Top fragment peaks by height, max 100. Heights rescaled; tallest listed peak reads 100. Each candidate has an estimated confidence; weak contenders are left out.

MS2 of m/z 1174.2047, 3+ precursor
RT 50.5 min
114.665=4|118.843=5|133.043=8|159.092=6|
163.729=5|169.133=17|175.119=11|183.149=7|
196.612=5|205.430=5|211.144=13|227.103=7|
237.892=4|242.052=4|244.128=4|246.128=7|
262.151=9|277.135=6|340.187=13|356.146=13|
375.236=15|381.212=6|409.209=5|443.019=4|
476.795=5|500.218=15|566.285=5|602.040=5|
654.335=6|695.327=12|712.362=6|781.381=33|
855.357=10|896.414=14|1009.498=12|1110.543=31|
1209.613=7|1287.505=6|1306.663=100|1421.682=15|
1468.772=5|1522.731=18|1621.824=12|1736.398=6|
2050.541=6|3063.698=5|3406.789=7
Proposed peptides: {"WYTSYAC(cam)PEEPLEC(cam)IVTDPVTLDQYDLSR": 0.90}
PTMs: carbamidomethylation on C7 and carbamidomethylation on C14; Backbone bonds with an ion: 13 of 28; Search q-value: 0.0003; Order not shown by the fragments: W1-E10, P11-I15, Q24-D26
Labelled peaks:
- 175.119: y1 +R
- 262.151: y2 +S
- 375.236: y3 +L
- 781.381: y6 +QYD
- 896.414: y7 +D
- 1009.498: y8 +L
- 1110.543: y9 +T
- 1209.613: y10 +V
- 1306.663: y11 +P
- 1421.682: y12 +D
- 1522.731: y13 +T
- 1621.824: y14 +V
- 1287.505: b10
- 183.149: int(PL-CO)
- 211.144: int(PL)
- 227.103: int(PE)
- 340.187: int(EPL)
- 356.146: int(PEE)
- 500.218: int(PLEC(cam))
- 566.285: int(PEEPL)
- 695.327: int(PEEPLE)
- 133.043: immonium C(cam)
- 159.092: immonium W

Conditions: Proteins were subjected to digestion with trypsin. The mass spectrometer used for acquisition was Q Exactive.